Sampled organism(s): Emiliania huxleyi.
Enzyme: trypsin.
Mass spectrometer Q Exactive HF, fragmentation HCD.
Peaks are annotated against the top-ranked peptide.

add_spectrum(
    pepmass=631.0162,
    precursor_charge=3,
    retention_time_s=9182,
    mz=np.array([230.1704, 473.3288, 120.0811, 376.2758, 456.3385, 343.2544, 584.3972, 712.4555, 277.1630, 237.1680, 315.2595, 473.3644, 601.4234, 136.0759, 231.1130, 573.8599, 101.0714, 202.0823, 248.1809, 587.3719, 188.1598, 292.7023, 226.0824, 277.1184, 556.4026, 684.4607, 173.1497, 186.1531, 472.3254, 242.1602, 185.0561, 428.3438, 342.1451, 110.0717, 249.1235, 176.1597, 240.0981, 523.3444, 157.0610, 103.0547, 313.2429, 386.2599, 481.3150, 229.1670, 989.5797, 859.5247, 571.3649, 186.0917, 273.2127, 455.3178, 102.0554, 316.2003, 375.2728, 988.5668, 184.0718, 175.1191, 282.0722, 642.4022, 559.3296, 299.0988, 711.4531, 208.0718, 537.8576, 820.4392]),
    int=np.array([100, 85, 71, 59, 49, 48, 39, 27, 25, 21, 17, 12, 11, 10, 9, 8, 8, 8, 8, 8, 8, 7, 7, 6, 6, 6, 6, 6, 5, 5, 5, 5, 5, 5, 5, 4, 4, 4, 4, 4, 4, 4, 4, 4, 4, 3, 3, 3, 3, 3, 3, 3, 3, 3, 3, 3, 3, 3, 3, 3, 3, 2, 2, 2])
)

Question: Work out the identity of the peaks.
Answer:
230.1704: cleaved tag
473.3288: y2
120.0811: F immonium
376.2758: y1
456.3385: b2
343.2544: b1
584.3972: b3
712.4555: b4
237.1680: y2++
315.2595: a1
101.0714: Q immonium
202.0823: NS internal
587.3719: y3
277.1184: FE internal
556.4026: a3
684.4607: a4
428.3438: a2
249.1235: FE-CO internal
859.5247: b5
455.3178: y2-H2O
102.0554: E immonium
988.5668: b6
184.0718: NS-H2O internal

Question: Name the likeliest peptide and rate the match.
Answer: (+229.16)-LLQQFENSDNPK(+229.16)
Confidence: confident
Next best: none close

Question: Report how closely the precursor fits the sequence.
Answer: The m/z calculates to 631.0157, so the error is +0.8 ppm.

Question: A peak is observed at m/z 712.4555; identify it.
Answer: Ion b4 is the peak at m/z 712.4555: the first 4 residues (LLQQ), charge 1+.